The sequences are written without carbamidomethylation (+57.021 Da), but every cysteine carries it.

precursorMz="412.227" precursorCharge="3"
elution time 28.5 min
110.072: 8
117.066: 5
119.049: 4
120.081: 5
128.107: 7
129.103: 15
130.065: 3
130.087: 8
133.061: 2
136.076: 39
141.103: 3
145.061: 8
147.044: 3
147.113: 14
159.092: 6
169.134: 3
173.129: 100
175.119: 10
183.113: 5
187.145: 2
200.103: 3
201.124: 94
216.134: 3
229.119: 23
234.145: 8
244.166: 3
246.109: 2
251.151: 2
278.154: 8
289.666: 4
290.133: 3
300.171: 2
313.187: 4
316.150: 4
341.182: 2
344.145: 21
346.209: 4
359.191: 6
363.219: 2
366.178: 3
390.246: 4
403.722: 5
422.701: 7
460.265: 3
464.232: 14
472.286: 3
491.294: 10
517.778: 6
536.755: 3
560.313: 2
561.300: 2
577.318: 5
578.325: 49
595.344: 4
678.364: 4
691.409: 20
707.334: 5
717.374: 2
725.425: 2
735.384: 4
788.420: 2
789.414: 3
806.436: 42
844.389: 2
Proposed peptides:
* SIDIDISTSKR: confident, 99%
PTMs: none; Calculated monoisotopic mass: 1233.6565 Da; Cleavages seen: 8 of 10; Observed mass: 1233.659 Da; Cleavage: one end was not made by the enzyme
Peak assignments:
| m/z | ion |
|---|---|
| 173.129 | a2 |
| 175.119 | y1 |
| 183.113 | b2-H2O |
| 201.124 | b2 |
| 216.134 | SK internal |
| 229.119 | ID internal |
| 289.666 | y5++ |
| 316.150 | b3 |
| 344.145 | DID internal |
| 346.209 | y6++ |
| 390.246 | y3 |
| 403.722 | y7++ |
| 460.265 | y8++ |
| 491.294 | y4 |
| 517.778 | y9++ |
| 560.313 | y5-H2O |
| 561.300 | y5-NH3 |
| 578.325 | y5 |
| 691.409 | y6 |
| 788.420 | y7-H2O |
| 789.414 | y7-NH3 |
| 806.436 | y7 |

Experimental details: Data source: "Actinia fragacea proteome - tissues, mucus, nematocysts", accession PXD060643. The biological source of the sample is Actinia fragacea. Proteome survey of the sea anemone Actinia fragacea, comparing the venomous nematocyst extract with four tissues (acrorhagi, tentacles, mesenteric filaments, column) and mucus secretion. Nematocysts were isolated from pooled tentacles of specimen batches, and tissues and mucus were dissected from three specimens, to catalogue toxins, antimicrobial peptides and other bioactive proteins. The sample: extract: SDT buffer protein extract, trypsin digest. Digest: trypsin. Acquisition details: instrument Q Exactive HF, fragmentation HCD.